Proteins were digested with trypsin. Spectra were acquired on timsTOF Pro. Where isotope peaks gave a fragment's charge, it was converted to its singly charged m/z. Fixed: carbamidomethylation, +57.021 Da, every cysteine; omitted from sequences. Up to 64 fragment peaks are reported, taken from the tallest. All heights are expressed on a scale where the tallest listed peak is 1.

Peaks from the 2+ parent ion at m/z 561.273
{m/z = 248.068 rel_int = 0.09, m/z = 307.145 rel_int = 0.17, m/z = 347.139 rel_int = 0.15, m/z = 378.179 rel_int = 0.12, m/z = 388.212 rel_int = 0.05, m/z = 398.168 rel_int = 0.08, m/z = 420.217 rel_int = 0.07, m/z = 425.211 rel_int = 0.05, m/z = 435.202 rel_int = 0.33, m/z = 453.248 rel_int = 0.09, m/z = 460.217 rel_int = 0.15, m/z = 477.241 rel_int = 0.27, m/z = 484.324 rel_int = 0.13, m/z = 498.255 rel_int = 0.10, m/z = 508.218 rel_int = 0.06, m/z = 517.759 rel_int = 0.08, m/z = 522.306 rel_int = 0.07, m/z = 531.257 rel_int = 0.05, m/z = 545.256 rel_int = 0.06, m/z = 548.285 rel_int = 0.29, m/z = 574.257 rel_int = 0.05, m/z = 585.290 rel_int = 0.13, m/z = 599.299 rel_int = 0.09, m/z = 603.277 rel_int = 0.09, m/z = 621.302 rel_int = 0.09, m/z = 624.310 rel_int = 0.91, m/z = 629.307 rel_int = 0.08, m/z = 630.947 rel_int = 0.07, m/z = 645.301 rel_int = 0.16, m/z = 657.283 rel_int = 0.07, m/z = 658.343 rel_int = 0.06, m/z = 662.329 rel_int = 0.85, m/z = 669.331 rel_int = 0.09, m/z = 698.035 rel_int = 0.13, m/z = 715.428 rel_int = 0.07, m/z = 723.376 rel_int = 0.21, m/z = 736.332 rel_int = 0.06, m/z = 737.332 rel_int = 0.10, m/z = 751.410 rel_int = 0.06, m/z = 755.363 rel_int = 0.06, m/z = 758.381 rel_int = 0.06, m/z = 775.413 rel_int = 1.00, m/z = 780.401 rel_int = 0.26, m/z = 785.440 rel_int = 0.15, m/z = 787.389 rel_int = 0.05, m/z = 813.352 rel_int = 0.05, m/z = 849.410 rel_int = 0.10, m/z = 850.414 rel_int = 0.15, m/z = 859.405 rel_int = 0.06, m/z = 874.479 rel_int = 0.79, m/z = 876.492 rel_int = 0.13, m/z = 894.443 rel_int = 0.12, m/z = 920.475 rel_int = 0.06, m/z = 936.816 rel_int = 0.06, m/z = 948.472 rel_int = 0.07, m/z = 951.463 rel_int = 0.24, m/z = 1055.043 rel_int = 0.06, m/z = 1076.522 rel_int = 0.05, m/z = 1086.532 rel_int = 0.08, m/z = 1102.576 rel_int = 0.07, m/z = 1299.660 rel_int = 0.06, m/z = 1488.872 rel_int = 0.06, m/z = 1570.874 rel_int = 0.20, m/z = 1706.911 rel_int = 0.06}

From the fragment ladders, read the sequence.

The precursor, m/z 561.273 with charge state 2+, has neutral mass 1120.531 Da.

We read the y series from the C-terminus, starting from water plus a proton (19.018):
y2 307.145: +288.127 = a gap, perhaps C(+57.02) + K
y3 378.179: +71.034 = A
y4 435.202: +57.023 = G
y5 548.285: +113.083 = L/I
y6 662.329: +114.044 = N
y7 775.413: +113.084 = L/I
y8 874.479: +99.066 = V
Subtract the last y ion from the whole peptide (MH+): 247.06 = a gap, perhaps C(+57.02) + S

b series read N-terminus first; origin at a proton (1.007):
b2 248.068: +247.061 = a gap, perhaps C(+57.02) + S
b3 347.139: +99.071 = V
b4 460.217: +113.078 = L/I
b5 574.257: +114.040 = N

Result: <gap 247.061>VLNLGA<gap 288.127>, incomplete where a mass is shown. Read L as L or I.

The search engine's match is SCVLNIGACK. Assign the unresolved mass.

- SC(cam): calculated 247.063, observed 247.061
- C(cam)K: calculated 288.126, observed 288.127
The peptide's calculated mass is 1120.537 Da.

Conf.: 0.99
Labelled peaks:
307.145  y2
378.179  y3
435.202  y4
548.285  y5
662.329  y6
775.413  y7
388.212  y7²⁺
874.479  y8
517.759  y9²⁺
248.068  b2
347.139  b3
460.217  b4
574.257  b5
531.257  y5-NH3
645.301  y6-NH3
758.381  y7-NH3
669.331  b6-H2O